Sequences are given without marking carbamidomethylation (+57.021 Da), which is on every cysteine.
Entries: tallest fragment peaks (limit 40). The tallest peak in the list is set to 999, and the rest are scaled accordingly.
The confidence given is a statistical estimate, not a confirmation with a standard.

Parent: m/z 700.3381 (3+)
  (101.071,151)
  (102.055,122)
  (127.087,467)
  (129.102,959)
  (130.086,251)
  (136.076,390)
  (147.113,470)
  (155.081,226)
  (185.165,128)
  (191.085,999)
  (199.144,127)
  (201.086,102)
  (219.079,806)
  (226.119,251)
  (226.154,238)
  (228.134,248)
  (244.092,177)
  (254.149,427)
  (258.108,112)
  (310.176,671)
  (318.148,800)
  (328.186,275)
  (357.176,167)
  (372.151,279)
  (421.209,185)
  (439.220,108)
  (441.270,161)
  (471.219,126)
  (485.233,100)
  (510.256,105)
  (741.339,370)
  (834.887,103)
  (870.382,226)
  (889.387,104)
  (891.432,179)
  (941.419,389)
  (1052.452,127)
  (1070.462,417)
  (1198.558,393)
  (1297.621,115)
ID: M(ox)AVLNEQVKEAEGSSAEYK, probability 0.99
Formula: C88H143N23O34S | Intensity explained: 85% | Protein's organism: Homo sapiens | Measured neutral mass: 2097.992 Da
What each peak is:
101.07	imm(Q)
102.06	imm(E)
129.10	y1-H2O
130.09	y1-NH3
136.08	imm(Y)
147.11	y1
155.08	b2-CH4SO
191.09	a2
201.09	internal-EA
219.08	b2
228.13	internal-LN
244.09	internal-NE
254.15	b3-CH4SO
258.11	internal-EQ
310.18	y2
318.15	b3
357.18	internal-LNE
372.15	internal-NEQ
421.21	y3-H2O
439.22	y3
471.22	internal-NEQV
485.23	internal-LNEQ
510.26	y4
741.34	y7
834.89	y15++
870.38	y8
891.43	y16++
941.42	y9
1052.45	y10-H2O
1070.46	y10
1198.56	y11
1297.62	y12

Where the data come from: The biological source of the sample is Homo sapiens. Conditions of this sample: strain: SW480; material: cells; health: colon carcinoma; treatment: KP1339; extract: cytoplasmic fraction; method: Q Exactive shotgun proteomics. Peptides were generated by digestion with trypsin. Frag. method: HCD.